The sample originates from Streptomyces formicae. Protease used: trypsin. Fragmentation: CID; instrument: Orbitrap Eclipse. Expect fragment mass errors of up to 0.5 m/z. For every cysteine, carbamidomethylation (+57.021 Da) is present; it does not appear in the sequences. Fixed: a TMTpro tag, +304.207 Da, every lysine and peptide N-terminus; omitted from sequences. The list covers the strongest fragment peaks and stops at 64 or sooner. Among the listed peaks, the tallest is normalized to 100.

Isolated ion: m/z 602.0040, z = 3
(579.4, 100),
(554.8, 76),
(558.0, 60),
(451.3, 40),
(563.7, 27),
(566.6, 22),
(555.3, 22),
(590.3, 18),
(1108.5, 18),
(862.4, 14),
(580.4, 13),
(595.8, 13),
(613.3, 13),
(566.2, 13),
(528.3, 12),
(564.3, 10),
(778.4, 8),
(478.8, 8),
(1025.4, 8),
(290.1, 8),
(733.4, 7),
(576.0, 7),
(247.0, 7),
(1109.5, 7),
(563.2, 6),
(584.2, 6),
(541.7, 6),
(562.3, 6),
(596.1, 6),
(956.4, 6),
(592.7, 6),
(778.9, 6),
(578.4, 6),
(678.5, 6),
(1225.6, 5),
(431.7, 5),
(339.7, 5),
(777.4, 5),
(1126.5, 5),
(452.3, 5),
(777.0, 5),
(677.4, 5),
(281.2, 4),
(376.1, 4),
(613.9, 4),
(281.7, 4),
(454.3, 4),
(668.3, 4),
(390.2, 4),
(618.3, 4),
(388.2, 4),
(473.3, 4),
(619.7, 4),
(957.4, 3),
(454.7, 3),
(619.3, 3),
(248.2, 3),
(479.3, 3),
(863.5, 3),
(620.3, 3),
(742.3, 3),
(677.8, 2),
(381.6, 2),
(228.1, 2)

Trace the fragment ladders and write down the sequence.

From precursor m/z 602.0040 and charge 3+, the neutral mass comes to 1802.990 Da.

Here is the y series, read from the C-terminus and starting from water plus a proton (19.018):
y1 451.3: +432.3 = K(+304.21)
y2 579.4: +128.1 = Q
y3 678.5: +99.1 = V
Subtract the last y ion from the whole peptide (MH+): 1125.5 = a gap (residues unknown)

b-ion series, N-terminus onward, starting at 1.007 (a proton):
b 618.3: +617.3 = a gap (residues unknown)
b 733.4: +115.1 = D
b 862.4: +129.0 = E
b 1025.4: +163.0 = Y
b 1126.5: +101.1 = T
b 1225.6: +99.1 = V
Last b ion to whole peptide (MH+, less water): 560.4 = a gap (could be K(+304.21) + Q, in either order)

What the steps support is <gap 617.3>DEYTVQK; they leave the rest open.

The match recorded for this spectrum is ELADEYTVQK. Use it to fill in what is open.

- [+304.2071]-ELA: calculated 617.371, observed 617.3
Its calculated mass is 1802.991 Da, and the precursor gives 1802.990.

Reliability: 99%
Peak annotations:
451.3	y1
579.4	y2
290.1	y2++
678.5	y3
339.7	y3++
618.3	b3
733.4	b4
862.4	b5
431.7	b5++
1025.4	b6
1126.5	b7
563.7	b7++
1225.6	b8
613.3	b8++
562.3	y2-NH3
1108.5	b7-H2O
554.8	b7-H2O++
668.3	b9-H2O++
590.3	a3
452.3	y1 isotope
580.4	y2 isotope
863.5	b5 isotope
1109.5	b7-H2O isotope